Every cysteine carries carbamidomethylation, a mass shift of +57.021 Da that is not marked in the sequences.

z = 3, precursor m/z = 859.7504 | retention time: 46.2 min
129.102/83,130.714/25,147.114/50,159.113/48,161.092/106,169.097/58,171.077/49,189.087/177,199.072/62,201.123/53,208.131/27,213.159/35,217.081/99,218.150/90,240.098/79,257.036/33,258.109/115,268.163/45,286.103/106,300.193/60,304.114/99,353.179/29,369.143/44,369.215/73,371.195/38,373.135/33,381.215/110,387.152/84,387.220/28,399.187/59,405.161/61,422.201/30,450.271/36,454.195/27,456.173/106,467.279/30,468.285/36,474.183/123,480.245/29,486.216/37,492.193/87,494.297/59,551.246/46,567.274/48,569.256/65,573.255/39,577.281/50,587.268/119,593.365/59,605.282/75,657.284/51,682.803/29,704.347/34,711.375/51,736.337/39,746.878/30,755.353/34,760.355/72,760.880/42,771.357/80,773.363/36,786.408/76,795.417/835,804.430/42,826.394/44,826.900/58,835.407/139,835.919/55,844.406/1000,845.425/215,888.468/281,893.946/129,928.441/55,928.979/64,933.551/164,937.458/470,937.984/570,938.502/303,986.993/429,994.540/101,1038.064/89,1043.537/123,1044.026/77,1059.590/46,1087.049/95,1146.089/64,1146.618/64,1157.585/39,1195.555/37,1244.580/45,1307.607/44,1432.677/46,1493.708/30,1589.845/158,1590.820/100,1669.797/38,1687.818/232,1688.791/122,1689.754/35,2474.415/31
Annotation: 147.114 = y1+ +K; 218.150 = y2+ +A; 381.215 = y3+ +Y; 494.297 = y4+ +I; 593.365 = y5+ +V; 933.551 = y8+ +PSR; 467.279 = y8++; 1157.585 = y10+ +GS[Phospho]; 1432.677 = y13+ +STS; 760.355 = y14++ +S; 1687.818 = y16+ +PA; 844.406 = y16++; 893.946 = y17++ +V; 937.458 = y18++ +S; 986.993 = y19++ +V; 1043.537 = y20++ +I; 1087.049 = y21++ +S; 189.087 = b2+ +TS; 405.161 = b4+ +SE; 492.193 = b5+ +S; 605.282 = b6+ +I; 704.347 = b7+ +V; 129.102 = y1-H2O+; 201.123 = y2-NH3+; 1059.590 = y10-H3PO4+; 1146.618 = y11-H3PO4+; 711.375 = y14-H3PO4++; 1589.845 = y16-H3PO4+; 1669.797 = y16-H2O+; 795.417 = y16-H3PO4++; 835.407 = y16-H2O++; 888.468 = y18-H3PO4++; 928.441 = y18-H2O++; 994.540 = y20-H3PO4++; 1038.064 = y21-H3PO4++; 1146.089 = y23-H3PO4++; 171.077 = b2-H2O+; 258.109 = b3-H2O+; 387.152 = b4-H2O+; 474.183 = b5-H2O+; 587.268 = b6-H2O+; 773.363 = b8-H2O+; 161.092 = a2+; 577.281 = a6+; 169.097 = int(PA); 199.072 = int(SE-H2O); 213.159 = int(IV); 217.081 = int(SE); 268.163 = int(VPA); 286.103 = int(SSE-H2O); 300.193 = int(SIV); 304.114 = int(SSE)
Best hit: TSSESIVSVPASSTSGS[Phospho]PSRVIYAK, probability 95%
PTMs: phosphorylation on S17; Molecular formula: C106H178N29O43P; Calculated monoisotopic mass: 2576.2371 Da; Explained intensity: 68%; Bond coverage: 16 of 24; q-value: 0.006; Source protein: Actin-binding LIM protein 2 (Ablim2, Q8BL65); Residues: 278-302; Measured neutral mass: 2576.229 Da; Residues whose order the peaks leave open: T1-S2, S3-E4, P10-A11, S13-S15, G16-S17, P18-R20

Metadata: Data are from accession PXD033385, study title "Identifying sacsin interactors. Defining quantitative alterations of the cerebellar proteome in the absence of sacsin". Species in the dataset: Homo sapiens and Mus musculus. Protease: trypsin. The fragmentation method was HCD.